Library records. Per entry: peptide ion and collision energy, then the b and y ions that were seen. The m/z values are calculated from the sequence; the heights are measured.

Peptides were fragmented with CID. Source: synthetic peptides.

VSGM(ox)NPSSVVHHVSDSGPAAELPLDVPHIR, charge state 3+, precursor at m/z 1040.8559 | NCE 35
311.195	1	y5^2+
391.165	2	b4
425.251	2	y7^2+
425.262	2	y3
473.777	1	y8^2+
505.208	4	b5
522.315	29	y4
530.319	2	y9^2+
556.264	1	b11^2+
594.840	1	y10^2+
602.260	1	b6
621.383	36	y5
630.359	1	y11^2+
674.327	4	b13^2+
689.292	1	b7
714.404	5	y13^2+
717.843	2	b14^2+
736.410	6	y6
742.915	3	y14^2+
775.357	6	b15^2+
776.324	3	b8
786.431	8	y15^2+
818.873	7	b16^2+
843.944	4	y16^2+
847.384	5	b17^2+
849.494	4	y7
875.393	5	b9
887.460	7	y17^2+
931.429	23	b19^2+
946.547	99	y8
966.947	35	b20^2+
974.461	4	b10
1005.524	17	y19^2+
1059.631	25	y9
1074.053	18	y20^2+
1088.010	100	b22^2+
1111.520	5	b11
1123.587	9	y21^2+
1136.537	5	b23^2+
1173.122	3	y22^2+
1188.674	25	y10
1193.079	6	b24^2+
1216.638	5	y23^2+
1248.579	5	b12
1250.592	35	b25^2+
1259.711	15	y11
1260.154	15	y24^2+
1300.126	37	b26^2+
1330.748	4	y12
1347.647	6	b13
1348.653	7	b27^2+
1417.182	4	b28^2+
1427.801	7	y13
1434.679	1	b14
1439.219	2	y27^2+
1467.730	1	y28^2+
1473.724	9	b29^2+
1484.822	6	y14
1511.246	2	y29^2+
1549.706	7	b15
1571.854	3	y15
1636.738	2	b16
1686.881	1	y16
1693.760	3	b17
1773.913	3	y17
1790.813	1	b18
1861.850	1	b19
1932.887	1	b20

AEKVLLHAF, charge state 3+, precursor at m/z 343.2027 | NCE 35
166.086	28	y1
201.087	48	b2
214.629	5	b4^2+
237.123	12	y2
244.137	11	y4^2+
271.171	43	b5^2+
300.679	31	y5^2+
327.713	31	b6^2+
329.182	37	b3
350.213	1	y6^2+
374.182	11	y3
396.242	21	b7^2+
414.261	84	y7^2+
428.250	42	b4
431.761	34	b8^2+
478.782	100	y8^2+
487.266	90	y4
541.334	5	b5
600.350	17	y5
654.419	2	b6
699.419	3	y6
791.477	1	b7

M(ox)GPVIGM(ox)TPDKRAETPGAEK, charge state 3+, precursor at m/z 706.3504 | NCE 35
205.064	1	b2
276.155	1	y2
301.661	1	y6^2+
302.117	1	b3
347.193	1	y3
366.182	1	y7^2+
401.185	8	b4
404.214	1	y4
479.751	1	y9^2+
501.267	3	y5
514.269	13	b5
543.799	56	y10^2+
571.291	1	b6
601.312	1	y11^2+
602.314	3	y6
649.839	3	y12^2+
658.328	1	b12^2+
693.847	1	b13^2+
700.362	1	y13^2+
718.326	1	b7
731.357	1	y7
758.368	2	b14^2+
773.880	4	y14^2+
802.391	100	y15^2+
802.394	100	y8
808.892	2	b15^2+
819.374	1	b8
858.933	42	y16^2+
885.929	1	b17^2+
908.467	6	y17^2+
916.427	1	b9
956.993	24	y18^2+
958.495	2	y9
985.969	11	b19^2+
1031.454	11	b10
1086.590	2	y10
1159.549	1	b11
1201.617	1	y11
1298.670	1	y12
1399.718	1	y13

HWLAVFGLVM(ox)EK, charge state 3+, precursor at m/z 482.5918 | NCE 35
147.113	3	y1
212.099	2	y3^2+
219.118	3	b3^2+
261.633	5	y4^2+
276.155	4	y2
304.171	5	b5^2+
318.175	14	y5^2+
324.146	1	b2
346.686	38	y6^2+
377.705	42	b6^2+
406.216	54	b7^2+
420.220	100	y7^2+
423.191	30	y3
437.230	5	b3
462.758	77	b8^2+
505.273	2	y9^2+
508.267	16	b4
512.292	45	b9^2+
522.259	97	y4
561.815	1	y10^2+
585.810	10	b10^2+
607.335	98	b5
635.343	26	y5
650.331	9	b11^2+
654.855	1	y11^2+
692.365	63	y6
754.404	22	b6
811.425	43	b7
839.433	12	y7
924.509	7	b8
938.502	1	y8
1023.577	1	b9
1170.613	1	b10

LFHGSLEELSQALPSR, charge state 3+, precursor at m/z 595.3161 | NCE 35
175.119	1	y1
180.106	1	y3^2+
199.613	1	b3^2+
228.124	1	b4^2+
236.648	1	y4^2+
261.160	1	b2
262.151	2	y2
272.166	1	y5^2+
328.182	1	b6^2+
336.195	4	y6^2+
359.204	100	y3
379.711	7	y7^2+
392.703	1	b7^2+
398.219	2	b3
436.253	2	y8^2+
455.240	1	b4
457.224	5	b8^2+
472.288	71	y4
500.775	4	y9^2+
513.766	25	b9^2+
542.272	1	b5
543.325	59	y5
557.282	26	b10^2+
621.312	37	b11^2+
621.838	37	y11^2+
655.356	1	b6
656.830	71	b12^2+
665.354	1	y12^2+
671.383	22	y6
693.865	1	y13^2+
758.416	15	y7
761.899	4	b14^2+
762.394	4	y14^2+
784.399	4	b7
805.415	1	b15^2+
871.500	1	y8
913.441	9	b8
1000.542	2	y9
1026.526	10	b9
1113.557	4	b10
1129.585	1	y10
1241.616	1	b11
1242.669	1	y11
1312.653	2	b12
1425.737	1	b13

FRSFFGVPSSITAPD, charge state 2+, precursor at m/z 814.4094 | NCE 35
231.098	7	y2
302.135	3	y3
304.177	1	b2
391.209	3	b3
403.182	2	y4
421.221	1	b7^2+
513.264	1	b9^2+
516.266	1	y5
538.277	3	b4
556.780	1	b10^2+
603.298	2	y6
613.322	1	b11^2+
663.846	3	b12^2+
685.346	16	b5
690.330	36	y7
699.364	36	b13^2+
742.367	3	b6
747.891	15	b14^2+
787.383	87	y8
841.436	100	b7
886.452	1	y9
938.488	2	b8
943.473	3	y10
1025.520	3	b9
1090.542	2	y11
1112.552	2	b10
1225.636	14	b11
1237.610	5	y12
1324.642	1	y13
1326.684	10	b12
1397.721	64	b13
1494.774	1	b14